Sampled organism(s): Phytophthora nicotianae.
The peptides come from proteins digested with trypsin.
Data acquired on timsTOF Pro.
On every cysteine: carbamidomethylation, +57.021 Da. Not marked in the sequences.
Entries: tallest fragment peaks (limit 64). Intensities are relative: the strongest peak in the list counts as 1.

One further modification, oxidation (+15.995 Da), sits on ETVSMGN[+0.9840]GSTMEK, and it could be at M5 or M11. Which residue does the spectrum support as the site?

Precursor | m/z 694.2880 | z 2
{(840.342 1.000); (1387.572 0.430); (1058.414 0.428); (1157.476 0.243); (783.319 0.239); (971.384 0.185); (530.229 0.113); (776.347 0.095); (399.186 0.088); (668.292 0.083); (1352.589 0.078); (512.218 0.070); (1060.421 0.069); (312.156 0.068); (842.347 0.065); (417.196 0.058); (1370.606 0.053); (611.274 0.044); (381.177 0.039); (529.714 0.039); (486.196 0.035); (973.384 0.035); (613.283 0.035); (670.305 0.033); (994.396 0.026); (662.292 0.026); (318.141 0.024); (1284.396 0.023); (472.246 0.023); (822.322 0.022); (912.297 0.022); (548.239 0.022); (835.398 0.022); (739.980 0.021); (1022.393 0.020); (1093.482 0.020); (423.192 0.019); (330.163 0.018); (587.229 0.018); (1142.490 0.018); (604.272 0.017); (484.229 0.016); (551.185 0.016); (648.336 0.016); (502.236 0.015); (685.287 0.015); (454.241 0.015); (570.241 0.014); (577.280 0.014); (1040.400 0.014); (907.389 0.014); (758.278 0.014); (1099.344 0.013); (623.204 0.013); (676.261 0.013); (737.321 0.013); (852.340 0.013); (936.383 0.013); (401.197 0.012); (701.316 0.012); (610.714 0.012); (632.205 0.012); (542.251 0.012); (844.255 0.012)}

It sits on M11: ETVSMGN[+0.9840]GSTM[+15.9949]EK. y6 at 668.292, y7 at 783.319 and y8 at 840.342 can be matched with the modification on M11, but not with it on M5.

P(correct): 0.99
Interpreted peaks:
423.192 y3
611.274 y5
668.292 y6
783.319 y7
840.342 y8
971.384 y9
486.196 y9(2+)
1058.414 y10
529.714 y10(2+)
1157.476 y11
330.163 b3
417.196 b4
548.239 b5
776.347 y8-CH4SO
822.322 y8-H2O
907.389 y9-CH4SO
1040.400 y10-H2O
1093.482 y11-CH4SO
570.241 y11-H2O(2+)
312.156 b3-H2O
399.186 b4-H2O
530.229 b5-H2O
662.292 p-CH4SO(2+)
685.287 p-H2O(2+)
1387.572 p